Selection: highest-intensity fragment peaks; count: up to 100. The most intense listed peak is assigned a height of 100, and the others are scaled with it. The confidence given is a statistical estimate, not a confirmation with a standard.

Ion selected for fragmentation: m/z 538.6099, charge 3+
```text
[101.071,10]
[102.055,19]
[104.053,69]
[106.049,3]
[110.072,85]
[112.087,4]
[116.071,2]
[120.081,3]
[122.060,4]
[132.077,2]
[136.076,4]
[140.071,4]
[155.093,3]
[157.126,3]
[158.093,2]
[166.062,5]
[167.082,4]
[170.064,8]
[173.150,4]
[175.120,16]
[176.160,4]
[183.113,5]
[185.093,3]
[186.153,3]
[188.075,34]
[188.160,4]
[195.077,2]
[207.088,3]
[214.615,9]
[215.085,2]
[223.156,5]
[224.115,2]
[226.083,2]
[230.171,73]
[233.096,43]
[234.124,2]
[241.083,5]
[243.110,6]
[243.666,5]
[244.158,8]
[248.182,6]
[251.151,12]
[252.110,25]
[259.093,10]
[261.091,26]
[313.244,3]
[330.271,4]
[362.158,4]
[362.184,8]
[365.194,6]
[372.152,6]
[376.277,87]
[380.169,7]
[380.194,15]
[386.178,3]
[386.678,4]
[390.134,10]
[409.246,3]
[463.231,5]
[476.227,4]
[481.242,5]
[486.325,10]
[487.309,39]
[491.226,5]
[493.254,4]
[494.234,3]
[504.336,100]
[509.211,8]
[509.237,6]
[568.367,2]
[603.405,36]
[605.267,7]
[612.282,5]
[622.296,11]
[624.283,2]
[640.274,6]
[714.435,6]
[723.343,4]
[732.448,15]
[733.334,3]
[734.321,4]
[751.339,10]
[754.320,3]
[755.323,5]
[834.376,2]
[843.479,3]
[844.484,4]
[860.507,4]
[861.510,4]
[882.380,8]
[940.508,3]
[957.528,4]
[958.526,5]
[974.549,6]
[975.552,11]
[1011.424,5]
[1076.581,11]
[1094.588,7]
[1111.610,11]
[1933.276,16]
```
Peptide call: MEELHNQEVQK(+229.16) (0.99)
PTMs: a TMT 6/10/11-plex tag on K11
Calculated monoisotopic mass: 1612.8082 Da
Error: -0.2 ppm
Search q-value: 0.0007
Protein: Non-POU domain-containing octamer-binding protein (NONO, Q15233)
Residues: 326-336
Protein's organism: Homo sapiens
Measured neutral mass: 1612.808 Da
Peaks accounted for: immonium Q 101.071, immonium E 102.055, immonium M 104.053, immonium H 110.072, int(LH-CO) 223.156, int(HN-CO) 224.115, cleaved tag 230.171, a2+ 233.096, int(EE-H2O) 241.083, int(NQ) 243.110, y2-NH3++ 244.158, int(LH) 251.151, int(HN) 252.110, int(EE) 259.093, b2+ 261.091, int(ELH-H2O) 362.184, int(LHN) 365.194, int(NQE) 372.152, y1+ 376.277, int(HNQ) 380.169, int(ELH) 380.194, b3+ 390.134, y2-H2O+ 486.325, y2-NH3+ 487.309, int(LHNQ) 493.254, int(ELHN) 494.234, y2+ 504.336, int(HNQE) 509.211, int(EELH) 509.237, y3+ 603.405, a5+ 612.282, b5+ 640.274, y4-H2O+ 714.435, y4+ 732.448, b6+ 754.320, y5-NH3+ 843.479, y5+ 860.507, b7+ 882.380, y6-NH3+ 957.528, y6+ 974.549, b8+ 1011.424, y7-NH3+ 1094.588, y7+ 1111.610

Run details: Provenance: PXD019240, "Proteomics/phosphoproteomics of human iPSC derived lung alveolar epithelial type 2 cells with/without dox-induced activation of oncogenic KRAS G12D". The biological material was derived from Homo sapiens. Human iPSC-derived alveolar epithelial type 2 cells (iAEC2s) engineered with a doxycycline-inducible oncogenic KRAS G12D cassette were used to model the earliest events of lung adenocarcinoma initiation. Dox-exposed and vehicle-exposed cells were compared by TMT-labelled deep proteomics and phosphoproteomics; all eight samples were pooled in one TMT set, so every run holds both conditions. Conditions of this sample: strain: iPSC line with NKX2-1 GFP and SFTPC tdTomato reporters; material: iPSC-derived alveolar epithelial type 2 cells; genotype: doxycycline-inducible KRAS G12D in AAVS1; extract: whole proteome; tmt mix: doxycycline vs vehicle. The sample was digested using trypsin. Measured on Q Exactive HF-X. Fragments with a clear isotope pattern were recalculated as singly charged ions.